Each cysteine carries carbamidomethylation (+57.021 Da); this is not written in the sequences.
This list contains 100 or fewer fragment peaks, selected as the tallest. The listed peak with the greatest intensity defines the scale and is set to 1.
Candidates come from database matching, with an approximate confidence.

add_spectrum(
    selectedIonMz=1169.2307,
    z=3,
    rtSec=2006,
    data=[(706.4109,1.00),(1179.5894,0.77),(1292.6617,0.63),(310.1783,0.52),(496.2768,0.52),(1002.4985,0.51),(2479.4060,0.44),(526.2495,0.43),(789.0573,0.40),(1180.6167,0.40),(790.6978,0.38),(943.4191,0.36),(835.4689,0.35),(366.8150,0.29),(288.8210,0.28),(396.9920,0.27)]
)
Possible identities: {"VDGWEQDLSVPEFPEGLEWLNTEEPISVYK": "90%"}
Chemical formula: C161H233N35O53
Precursor mass error: +2.6 ppm
Protein: NHL repeat-containing protein 2 (NHLRC2, Q8NBF2)
Residues the ladder does not order: V1-L8, S9-F13, P14-W19, N21-E23, P25-I26, S27-V28, Y29-K30
Marked peaks: 310.1783 -> y(2) +YK, 496.2768 -> y(4) +SV, 706.4109 -> y(6) +PI, 835.4689 -> y(7) +E, 1179.5894 -> y(10) +NTE, 1292.6617 -> y(11) +L, 1002.4985 -> y(17)++, 943.4191 -> b(8), 526.2495 -> internal PEGLE

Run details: This one is from Homo sapiens. Recorded for this sample: strain: HEK293; material: cultured cells; genotype: expressing SELENON R189* nonsense variant (FLAG-tagged); treatment: sodium selenite; dose: 1 µM; extract: FLAG immunoprecipitation, gel-separated. Enzyme used for proteolysis: trypsin. MS instrument: Q Exactive | fragmentation: HCD.